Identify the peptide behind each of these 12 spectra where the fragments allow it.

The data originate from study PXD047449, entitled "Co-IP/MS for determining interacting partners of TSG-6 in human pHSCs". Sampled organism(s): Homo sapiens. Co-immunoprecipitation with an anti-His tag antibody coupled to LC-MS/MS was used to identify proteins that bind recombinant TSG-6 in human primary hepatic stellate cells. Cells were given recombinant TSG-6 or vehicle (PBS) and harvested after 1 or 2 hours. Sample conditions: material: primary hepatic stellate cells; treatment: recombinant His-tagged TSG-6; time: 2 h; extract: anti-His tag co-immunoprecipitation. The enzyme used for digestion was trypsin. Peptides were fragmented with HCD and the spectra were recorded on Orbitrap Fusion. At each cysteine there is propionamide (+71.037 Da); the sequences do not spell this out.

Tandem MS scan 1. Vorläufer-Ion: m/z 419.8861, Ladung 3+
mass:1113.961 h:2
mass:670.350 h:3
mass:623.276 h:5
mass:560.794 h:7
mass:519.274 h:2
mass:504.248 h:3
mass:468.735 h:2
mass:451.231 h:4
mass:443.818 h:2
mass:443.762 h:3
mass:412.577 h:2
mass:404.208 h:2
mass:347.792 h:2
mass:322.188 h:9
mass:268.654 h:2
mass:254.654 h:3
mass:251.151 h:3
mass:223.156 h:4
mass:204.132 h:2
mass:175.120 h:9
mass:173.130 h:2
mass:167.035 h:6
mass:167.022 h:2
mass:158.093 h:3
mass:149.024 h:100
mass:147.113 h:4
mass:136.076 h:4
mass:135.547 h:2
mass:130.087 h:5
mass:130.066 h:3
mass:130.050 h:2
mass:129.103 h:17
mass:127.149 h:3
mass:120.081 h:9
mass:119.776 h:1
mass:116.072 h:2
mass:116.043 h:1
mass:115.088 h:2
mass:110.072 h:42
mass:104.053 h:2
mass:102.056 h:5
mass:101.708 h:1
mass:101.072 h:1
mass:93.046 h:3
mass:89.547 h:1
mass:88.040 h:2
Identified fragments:
H immonium	110.072
F immonium	120.081
y2	322.188
y1	175.120
y9^2	560.794
E immonium	102.056
y5	623.276
y3	451.231
a2	223.156
y1-17	158.093
b2	251.151
y8^2	504.248
b4-17	519.274
b3^2	204.132
b8^2	468.735
D immonium	88.040
b7^2	404.208
b4^2	268.654
Possible peptides:
* HLREVGDEFR (99%)
Mass error: +8.2 ppm
From protein: GDP-fucose protein O-fucosyltransferase 2 (POFUT2, Q9Y2G5)
Order not fixed by the main ion series: G6-D7

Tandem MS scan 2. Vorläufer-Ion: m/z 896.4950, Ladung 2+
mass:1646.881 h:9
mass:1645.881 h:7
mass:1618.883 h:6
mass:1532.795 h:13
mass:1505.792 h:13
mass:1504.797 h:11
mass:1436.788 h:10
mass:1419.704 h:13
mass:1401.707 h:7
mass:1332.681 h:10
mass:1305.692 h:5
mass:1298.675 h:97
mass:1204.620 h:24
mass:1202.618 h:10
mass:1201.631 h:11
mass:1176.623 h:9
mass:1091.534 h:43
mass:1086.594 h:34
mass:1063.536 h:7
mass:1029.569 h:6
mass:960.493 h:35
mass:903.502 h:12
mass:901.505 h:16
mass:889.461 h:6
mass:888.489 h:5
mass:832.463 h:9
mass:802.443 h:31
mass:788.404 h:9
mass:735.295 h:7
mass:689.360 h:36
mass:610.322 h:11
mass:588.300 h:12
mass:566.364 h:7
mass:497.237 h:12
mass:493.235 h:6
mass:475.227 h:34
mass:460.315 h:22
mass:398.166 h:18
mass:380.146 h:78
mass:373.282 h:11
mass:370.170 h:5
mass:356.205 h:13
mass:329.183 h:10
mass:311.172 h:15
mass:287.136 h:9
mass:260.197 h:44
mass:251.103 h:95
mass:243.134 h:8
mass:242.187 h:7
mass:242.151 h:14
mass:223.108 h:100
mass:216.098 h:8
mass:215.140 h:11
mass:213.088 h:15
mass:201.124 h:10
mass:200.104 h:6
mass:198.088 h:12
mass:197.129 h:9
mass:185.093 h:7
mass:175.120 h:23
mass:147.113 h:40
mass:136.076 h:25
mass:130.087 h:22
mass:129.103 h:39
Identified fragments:
y2	260.197
b10	1091.534
y1	147.113
y1-18	129.103
b9	960.493
Y immonium	136.076
b11	1204.620
y4	460.315
y1-17	130.087
int(LQS-18)	311.172
b3	356.205
b13	1419.704
b14	1532.795
a14+i	1505.792
a14	1504.797
y3	373.282
int(LQS)	329.183
b12	1332.681
y13	1436.788
b7	788.404
b15+i	1646.881
y15^2	832.463
a11	1176.623
b15	1645.881
b13-18	1401.707
a10	1063.536
y2-18	242.187
b8	889.461
b2	200.104
Possible peptides:
* QARPTYATAMLQSLLK (99%)
Mass error: +2.3 ppm
From protein: Unconventional myosin-VI (MYO6, Q9UM54)
Order not fixed by the main ion series: P4-A7

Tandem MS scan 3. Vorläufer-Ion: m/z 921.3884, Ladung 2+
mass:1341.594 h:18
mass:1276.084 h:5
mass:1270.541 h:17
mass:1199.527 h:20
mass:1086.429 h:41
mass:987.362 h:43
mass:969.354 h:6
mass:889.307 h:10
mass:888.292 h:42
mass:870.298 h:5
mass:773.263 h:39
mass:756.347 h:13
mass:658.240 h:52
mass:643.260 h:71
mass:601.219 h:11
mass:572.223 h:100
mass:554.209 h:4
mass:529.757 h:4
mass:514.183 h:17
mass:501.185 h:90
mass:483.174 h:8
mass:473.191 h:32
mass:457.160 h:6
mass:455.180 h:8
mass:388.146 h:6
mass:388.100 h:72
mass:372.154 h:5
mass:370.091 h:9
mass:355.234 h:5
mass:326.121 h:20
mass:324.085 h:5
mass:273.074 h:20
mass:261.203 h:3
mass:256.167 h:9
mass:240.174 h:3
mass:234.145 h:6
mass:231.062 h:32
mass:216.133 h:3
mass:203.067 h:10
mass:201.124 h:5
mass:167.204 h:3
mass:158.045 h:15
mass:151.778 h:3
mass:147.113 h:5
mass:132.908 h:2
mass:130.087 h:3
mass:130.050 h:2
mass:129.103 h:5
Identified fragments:
b5	572.223
y10	1270.541
y1	147.113
y1-18	129.103
b5-18	554.209
y1-17	130.087
Possible peptides:
* M[Oxidation]HTGEKPYQCSDCGK (60%)

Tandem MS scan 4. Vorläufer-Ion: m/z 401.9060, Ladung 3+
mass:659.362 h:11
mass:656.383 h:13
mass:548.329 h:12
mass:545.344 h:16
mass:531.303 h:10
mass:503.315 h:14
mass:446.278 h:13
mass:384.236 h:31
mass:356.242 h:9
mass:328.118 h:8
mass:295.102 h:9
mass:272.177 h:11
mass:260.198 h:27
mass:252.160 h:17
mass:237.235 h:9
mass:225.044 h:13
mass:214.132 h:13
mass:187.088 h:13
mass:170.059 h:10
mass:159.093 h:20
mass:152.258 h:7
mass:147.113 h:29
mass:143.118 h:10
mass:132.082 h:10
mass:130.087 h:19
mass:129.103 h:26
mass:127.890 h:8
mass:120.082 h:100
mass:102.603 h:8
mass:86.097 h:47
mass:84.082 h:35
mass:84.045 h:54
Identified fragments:
F immonium	120.082
Q-17 immonium	84.045
L/I immonium	86.097
K-17 immonium	84.082
b4	384.236
y1	147.113
y2	260.198
y1-18	129.103
W immonium	159.093
y1-17	130.087
y4	545.344
b2	214.132
y5-17	656.383
y3	446.278
b6	659.362
b5	531.303
a4	356.242
Possible peptides:
* GRLGFQVWLK (99%)
Mass error: +3.1 ppm
From protein: Transgelin (TAGLN, Q01995)
Order not fixed by the main ion series: G1-R2, L3-G4

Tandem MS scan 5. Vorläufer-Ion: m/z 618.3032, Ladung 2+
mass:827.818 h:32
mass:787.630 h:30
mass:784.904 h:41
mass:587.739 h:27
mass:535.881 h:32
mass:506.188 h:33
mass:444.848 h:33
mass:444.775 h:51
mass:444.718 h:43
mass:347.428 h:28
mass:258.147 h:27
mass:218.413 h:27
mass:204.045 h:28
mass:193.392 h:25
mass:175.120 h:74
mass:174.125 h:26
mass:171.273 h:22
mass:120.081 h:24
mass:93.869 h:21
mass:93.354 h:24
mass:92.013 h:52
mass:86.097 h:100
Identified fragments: no ion series assigned
Possible peptides: none found

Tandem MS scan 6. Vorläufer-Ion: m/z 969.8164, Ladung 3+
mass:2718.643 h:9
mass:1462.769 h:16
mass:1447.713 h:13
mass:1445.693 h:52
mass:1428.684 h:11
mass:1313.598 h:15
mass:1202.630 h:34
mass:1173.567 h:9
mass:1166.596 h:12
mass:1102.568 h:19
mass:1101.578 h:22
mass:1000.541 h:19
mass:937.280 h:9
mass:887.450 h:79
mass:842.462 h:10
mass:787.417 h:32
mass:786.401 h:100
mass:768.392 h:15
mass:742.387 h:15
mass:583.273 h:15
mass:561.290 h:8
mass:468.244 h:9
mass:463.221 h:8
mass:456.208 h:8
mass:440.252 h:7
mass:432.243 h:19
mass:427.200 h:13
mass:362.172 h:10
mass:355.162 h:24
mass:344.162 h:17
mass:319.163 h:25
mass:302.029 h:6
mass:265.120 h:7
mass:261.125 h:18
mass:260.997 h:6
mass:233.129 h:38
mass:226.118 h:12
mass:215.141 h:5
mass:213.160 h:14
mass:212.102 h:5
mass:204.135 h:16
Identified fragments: no ion series assigned
Possible peptides: no reliable match

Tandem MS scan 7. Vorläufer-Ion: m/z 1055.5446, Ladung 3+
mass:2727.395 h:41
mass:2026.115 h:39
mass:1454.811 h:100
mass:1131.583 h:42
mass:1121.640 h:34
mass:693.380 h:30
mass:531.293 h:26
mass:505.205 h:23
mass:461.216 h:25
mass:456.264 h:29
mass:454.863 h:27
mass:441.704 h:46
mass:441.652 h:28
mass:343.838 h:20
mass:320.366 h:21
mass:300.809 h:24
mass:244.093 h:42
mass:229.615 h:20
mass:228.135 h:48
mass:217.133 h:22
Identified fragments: no ion series assigned
Possible peptides: no peptide assigned

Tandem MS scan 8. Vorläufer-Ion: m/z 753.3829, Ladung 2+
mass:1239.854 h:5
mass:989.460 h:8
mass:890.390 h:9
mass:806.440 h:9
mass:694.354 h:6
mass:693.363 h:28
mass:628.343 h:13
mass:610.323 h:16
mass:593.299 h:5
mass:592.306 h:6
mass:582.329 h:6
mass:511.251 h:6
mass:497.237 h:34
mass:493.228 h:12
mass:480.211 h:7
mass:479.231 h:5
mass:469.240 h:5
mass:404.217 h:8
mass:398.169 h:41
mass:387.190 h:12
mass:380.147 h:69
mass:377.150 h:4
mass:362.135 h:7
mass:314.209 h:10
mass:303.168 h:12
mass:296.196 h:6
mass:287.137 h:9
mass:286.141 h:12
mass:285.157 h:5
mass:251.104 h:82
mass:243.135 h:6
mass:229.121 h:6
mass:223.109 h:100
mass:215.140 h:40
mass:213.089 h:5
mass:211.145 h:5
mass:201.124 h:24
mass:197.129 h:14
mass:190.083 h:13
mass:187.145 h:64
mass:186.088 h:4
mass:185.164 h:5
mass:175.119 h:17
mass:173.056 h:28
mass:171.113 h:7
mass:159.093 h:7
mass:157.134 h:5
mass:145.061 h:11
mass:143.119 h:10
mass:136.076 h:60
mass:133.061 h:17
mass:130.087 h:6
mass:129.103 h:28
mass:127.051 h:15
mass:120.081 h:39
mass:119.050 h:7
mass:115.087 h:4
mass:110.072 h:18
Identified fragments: no ion series assigned
Possible peptides: no peptide assigned

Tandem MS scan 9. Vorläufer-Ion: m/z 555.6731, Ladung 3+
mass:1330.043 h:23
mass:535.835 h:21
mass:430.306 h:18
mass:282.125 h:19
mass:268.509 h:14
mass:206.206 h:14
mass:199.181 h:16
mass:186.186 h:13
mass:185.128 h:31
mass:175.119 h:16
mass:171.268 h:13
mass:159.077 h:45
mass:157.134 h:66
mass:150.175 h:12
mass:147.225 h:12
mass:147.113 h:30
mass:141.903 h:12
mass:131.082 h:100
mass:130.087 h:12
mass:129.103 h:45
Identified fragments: no ion series assigned
Possible peptides: no confident match

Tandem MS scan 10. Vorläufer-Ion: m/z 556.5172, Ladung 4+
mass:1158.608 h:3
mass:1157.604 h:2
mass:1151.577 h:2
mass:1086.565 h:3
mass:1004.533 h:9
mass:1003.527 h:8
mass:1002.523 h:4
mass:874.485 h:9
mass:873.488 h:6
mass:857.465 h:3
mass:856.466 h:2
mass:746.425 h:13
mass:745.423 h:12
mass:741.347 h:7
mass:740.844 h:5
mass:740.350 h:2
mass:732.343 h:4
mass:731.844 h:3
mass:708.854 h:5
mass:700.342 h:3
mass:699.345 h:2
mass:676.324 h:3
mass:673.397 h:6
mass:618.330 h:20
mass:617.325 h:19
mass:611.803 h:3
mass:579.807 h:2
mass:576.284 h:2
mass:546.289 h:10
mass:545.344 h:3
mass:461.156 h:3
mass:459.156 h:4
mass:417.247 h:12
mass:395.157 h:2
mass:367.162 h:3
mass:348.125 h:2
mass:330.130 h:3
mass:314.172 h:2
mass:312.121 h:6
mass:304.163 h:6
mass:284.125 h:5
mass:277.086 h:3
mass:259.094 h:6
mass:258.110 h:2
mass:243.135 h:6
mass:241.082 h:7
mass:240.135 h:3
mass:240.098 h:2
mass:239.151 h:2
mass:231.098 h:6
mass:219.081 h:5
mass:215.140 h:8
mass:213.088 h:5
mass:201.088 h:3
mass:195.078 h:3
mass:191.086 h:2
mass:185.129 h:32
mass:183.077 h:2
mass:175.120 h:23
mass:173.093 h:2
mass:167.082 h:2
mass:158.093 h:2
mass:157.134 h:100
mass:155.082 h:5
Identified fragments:
y1	175.120
y2	304.163
y6	673.397
b2-64	155.082
b3-64	284.125
b2	219.081
b4-17	459.156
y4	545.344
b3	348.125
y1-17	158.093
a2	191.086
Possible peptides:
* M[Oxidation]AEQDNKEAQEM[Oxidation]IGALKER (90%)
Mass error: +4.0 ppm
From protein: Cytospin-A (SPECC1L, Q69YQ0)
Order not fixed by the main ion series: M1-A2, Q4-I13, G14-A15, L16-K17

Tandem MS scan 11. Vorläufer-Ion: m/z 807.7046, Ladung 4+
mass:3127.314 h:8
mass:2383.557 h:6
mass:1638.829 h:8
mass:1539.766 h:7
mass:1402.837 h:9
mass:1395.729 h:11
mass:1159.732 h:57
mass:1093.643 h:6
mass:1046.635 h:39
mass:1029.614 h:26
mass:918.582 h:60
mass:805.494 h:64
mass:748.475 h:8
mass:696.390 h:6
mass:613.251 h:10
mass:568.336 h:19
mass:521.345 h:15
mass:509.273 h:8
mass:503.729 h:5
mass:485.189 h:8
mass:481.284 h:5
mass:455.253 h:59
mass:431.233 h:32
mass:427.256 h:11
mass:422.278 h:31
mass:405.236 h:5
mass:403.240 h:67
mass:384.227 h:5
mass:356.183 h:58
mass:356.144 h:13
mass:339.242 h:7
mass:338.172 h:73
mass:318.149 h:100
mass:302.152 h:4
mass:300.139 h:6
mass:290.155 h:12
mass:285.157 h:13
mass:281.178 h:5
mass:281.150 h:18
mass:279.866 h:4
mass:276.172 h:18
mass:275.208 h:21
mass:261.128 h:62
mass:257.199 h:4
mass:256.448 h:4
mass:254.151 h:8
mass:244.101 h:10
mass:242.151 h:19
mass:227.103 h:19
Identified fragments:
b3	318.149
a4	403.240
y7	805.494
b2	261.128
y8	918.582
y10	1159.732
y9	1046.635
b4	431.233
y3	422.278
y9-17	1029.614
y2	275.208
int(PE)	227.103
int(LQ)	242.151
int(FK)	276.172
y4	521.345
int(PEE)	356.144
int(LGN)	285.157
a3	290.155
int(PEEEQ)	613.251
y13	1402.837
int(PEEE)	485.189
b3-64	254.151
y6	748.475
b3-18	300.139
int(GNIV)	384.227
int(MGL)	302.152
y2-18	257.199
Possible peptides:
* IM[Oxidation]GIPEEEQMGLLRVISGVLQLGNIVFKK (90%)
Mass error: +2.2 ppm
From protein: Myosin-9 (MYH9, P35579)
Order not fixed by the main ion series: I1-M2, P5-I16, S17-V19, N24-I25

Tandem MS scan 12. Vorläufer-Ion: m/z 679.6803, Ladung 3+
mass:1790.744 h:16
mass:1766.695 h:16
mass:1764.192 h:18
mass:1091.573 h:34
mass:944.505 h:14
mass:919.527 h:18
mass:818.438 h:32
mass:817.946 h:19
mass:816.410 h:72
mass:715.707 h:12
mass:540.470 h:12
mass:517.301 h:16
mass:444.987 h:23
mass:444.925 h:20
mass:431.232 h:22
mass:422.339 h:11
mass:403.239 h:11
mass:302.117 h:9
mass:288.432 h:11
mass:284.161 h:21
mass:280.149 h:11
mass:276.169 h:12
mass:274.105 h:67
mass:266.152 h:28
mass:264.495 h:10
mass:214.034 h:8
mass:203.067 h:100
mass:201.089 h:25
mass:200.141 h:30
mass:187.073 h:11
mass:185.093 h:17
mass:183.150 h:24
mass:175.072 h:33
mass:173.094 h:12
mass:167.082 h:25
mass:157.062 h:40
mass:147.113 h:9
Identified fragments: no ion series assigned
Possible peptides: unidentified